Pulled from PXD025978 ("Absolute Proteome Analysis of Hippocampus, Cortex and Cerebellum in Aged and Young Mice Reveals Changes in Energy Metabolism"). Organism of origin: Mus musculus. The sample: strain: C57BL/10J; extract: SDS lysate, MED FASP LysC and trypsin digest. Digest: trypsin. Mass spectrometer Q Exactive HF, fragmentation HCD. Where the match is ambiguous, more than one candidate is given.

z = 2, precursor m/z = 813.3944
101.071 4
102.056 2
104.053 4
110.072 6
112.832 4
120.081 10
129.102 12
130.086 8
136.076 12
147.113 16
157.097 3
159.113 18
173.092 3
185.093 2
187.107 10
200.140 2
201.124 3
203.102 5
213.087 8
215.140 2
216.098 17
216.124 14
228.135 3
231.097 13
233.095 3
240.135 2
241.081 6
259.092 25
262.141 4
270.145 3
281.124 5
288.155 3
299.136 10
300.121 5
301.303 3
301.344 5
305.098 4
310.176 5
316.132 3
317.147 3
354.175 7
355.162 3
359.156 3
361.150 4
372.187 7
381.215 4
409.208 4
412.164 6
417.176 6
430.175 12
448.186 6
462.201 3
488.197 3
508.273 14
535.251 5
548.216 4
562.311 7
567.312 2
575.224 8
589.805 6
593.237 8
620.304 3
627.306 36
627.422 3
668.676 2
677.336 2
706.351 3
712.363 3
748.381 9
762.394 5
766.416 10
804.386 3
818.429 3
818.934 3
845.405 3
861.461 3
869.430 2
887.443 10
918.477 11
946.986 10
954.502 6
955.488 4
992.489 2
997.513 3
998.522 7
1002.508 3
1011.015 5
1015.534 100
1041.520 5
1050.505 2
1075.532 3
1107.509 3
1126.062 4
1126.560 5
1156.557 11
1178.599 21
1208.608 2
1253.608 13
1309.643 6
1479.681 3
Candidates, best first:
1. GGTTMYPGIADRMQK (50%)
2. GGTTMYPGLADRMQK (50%)
These differ only by I and L, which have the same mass.
Neutral mass: 1624.774 Da
Interpreted peaks for the first candidate: 147.113 y1 +K, 562.311 y4 +RMQ, 677.336 y5 +D, 748.381 y6 +A, 861.461 y7 +I, 918.477 y8 +G, 1015.534 y9 +P, 508.273 y9^2+, 1178.599 y10 +Y, 589.805 y10^2+, 1309.643 y11 +M, 216.098 b3 +GGT, 317.147 b4 +T, 448.186 b5 +M, 1479.681 b14, 129.102 y1-H2O, 130.086 y1-NH3, 997.513 y9-H2O, 998.522 y9-NH3, 299.136 b4-H2O, 430.175 b5-H2O, 593.237 b6-H2O, 804.386 prec-H2O^2+, 185.093 int. TT-H2O, 203.102 int. TT, 233.095 int. TM, 101.071 immonium Q, 104.053 immonium M, 136.076 immonium Y